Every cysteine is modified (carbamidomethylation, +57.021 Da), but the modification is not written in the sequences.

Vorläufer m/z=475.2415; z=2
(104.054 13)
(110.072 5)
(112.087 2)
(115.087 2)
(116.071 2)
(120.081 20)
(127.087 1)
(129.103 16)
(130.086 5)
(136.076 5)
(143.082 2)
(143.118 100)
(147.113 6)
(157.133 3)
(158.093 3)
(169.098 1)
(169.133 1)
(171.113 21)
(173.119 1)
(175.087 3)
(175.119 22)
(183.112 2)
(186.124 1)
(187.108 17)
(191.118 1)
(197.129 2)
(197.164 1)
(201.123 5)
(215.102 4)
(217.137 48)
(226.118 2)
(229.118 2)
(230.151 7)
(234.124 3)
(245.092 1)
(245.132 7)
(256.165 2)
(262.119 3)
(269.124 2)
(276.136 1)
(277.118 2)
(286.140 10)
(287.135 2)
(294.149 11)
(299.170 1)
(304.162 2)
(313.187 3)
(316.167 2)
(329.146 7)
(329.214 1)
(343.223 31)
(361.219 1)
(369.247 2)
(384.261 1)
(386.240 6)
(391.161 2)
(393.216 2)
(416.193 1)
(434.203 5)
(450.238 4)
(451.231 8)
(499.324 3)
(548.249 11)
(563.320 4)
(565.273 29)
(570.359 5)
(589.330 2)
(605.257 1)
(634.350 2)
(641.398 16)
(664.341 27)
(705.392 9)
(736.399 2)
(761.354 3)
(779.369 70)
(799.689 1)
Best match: GIDVNFER, secure
Modified residues: none; Molecular formula: C41H64N12O14; Mass error: +2.1 ppm; Matched intensity: 60%; Source protein: Outer membrane protein beta-barrel domain-containing protein (TPE_0030, S5ZWZ6); Position in protein: 270-277; Neutral mass: 948.468 Da
Ion assignments:
175.119 y1+
304.162 y2+
451.231 y3+
565.273 y4+
664.341 y5+
779.369 y6+
171.113 b2+
286.140 b3+
158.093 y1-NH3+
287.135 y2-NH3+
434.203 y3-NH3+
548.249 y4-NH3+
761.354 y6-H2O+
143.118 a2+
187.108 DV-CO internal
201.123 ID-CO internal
215.102 DV internal
229.118 ID internal
234.124 NF-CO internal
262.119 NF internal
277.118 FE internal
329.146 DVN internal
391.161 NFE internal
112.087 Imm-R-NH3
120.081 Imm-F
Likely co-fragmented peptide: MIAALGVM[Oxidation]K/2 at m/z 475.27, with y1+ 147.113, b2+ 245.132, y2+ 294.149, b3+ 316.167, y3+ 393.216, y4+ 450.238, y5+ 563.320, y7+ 705.392

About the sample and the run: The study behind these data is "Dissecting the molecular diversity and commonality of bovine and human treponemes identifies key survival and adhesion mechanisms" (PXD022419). Experimental condition: organism: Treponema pedis; material: cell pellet. The peptides result from digestion with trypsin. MS/MS acquired on Q Exactive.